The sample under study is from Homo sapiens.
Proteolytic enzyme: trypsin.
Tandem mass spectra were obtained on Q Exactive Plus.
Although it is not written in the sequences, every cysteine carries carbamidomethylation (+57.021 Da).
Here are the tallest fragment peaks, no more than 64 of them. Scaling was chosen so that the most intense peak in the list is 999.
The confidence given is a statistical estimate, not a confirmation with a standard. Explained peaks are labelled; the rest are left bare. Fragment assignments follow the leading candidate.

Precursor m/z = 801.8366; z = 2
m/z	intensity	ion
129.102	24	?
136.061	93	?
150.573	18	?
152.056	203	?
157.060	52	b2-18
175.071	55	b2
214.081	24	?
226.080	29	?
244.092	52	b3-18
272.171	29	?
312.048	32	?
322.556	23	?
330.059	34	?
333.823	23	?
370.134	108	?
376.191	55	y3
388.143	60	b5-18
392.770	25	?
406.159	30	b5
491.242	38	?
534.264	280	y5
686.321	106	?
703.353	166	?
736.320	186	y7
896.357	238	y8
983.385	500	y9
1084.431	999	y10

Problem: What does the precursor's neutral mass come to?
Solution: With 1.00728 as the proton mass, (m/z − 1.00728) × 2 = 1601.659 Da.

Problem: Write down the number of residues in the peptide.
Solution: Residue count: 16.

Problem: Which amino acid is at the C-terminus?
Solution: It is arginine (R).

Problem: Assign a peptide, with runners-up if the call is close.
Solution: {"SSSSGITSCSDGTSNR": "99%"}

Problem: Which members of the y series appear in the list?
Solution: y3, y5, y7, y8, y9 and y10.